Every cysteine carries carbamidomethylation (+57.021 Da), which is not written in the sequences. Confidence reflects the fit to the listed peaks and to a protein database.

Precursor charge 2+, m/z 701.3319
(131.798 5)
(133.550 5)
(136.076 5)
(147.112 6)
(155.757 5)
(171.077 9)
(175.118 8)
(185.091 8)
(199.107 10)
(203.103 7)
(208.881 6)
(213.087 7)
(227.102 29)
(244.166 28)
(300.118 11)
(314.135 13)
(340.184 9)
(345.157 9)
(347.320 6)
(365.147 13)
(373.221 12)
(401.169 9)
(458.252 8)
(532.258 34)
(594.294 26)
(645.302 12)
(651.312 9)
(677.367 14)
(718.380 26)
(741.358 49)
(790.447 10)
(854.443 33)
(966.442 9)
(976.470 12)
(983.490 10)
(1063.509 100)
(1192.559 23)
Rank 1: ETSTELFSNM[Oxidation]VK
Certainty: fairly confident
PTMs: oxidation on M10
Monoisotopic mass: 1400.6493 Da
Error: -0.1 ppm
Matched intensity: 28%
From protein: mRNA export factor GLE1 (LOC113505021, A0A7E5WRT8)
Identified fragments:
y1+: 147.11
y5+: 594.29
y6+: 741.36
y7+: 854.44
y8+: 983.49
y7-CH4SO+: 790.45
b2-H2O+: 213.09
b3-H2O+: 300.12
b4-H2O+: 401.17
a2+: 203.10

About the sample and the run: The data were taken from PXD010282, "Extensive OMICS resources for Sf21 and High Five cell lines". Species in the dataset: Spodoptera frugiperda and Trichoplusia ni. The digestion used trypsin. Fragment m/z values are singly charged equivalents where a charge could be assigned, and as recorded otherwise.